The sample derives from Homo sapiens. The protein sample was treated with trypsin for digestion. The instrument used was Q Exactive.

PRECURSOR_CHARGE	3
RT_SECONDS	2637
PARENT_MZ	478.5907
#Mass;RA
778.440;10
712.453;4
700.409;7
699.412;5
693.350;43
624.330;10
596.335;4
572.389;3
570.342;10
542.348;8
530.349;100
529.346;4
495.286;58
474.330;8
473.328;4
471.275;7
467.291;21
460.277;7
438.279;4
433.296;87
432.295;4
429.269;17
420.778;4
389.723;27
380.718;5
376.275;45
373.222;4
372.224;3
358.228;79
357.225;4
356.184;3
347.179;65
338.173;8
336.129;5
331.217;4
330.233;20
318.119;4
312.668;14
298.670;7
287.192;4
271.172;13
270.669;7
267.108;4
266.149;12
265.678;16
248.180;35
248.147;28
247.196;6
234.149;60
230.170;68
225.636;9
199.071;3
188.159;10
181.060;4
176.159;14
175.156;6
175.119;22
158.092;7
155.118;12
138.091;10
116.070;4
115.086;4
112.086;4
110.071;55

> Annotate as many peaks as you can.
376.275 y1, 433.296 y2, 530.349 y3, 265.678 y3^2+, 358.228 b1, 495.286 b2, 248.147 b2^2+, 624.330 b3, 312.668 b3^2+, 712.453 y5-H3PO4, 693.350 b4-H3PO4, 347.179 b4-H3PO4^2+, 330.233 a1, 467.291 a2, 596.335 a3, 267.108 HE internal, 110.071 H immonium, 230.170 whole tag

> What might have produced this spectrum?
[TMT6plex]-QHES[Phospho]IPGK[TMT6plex] 99%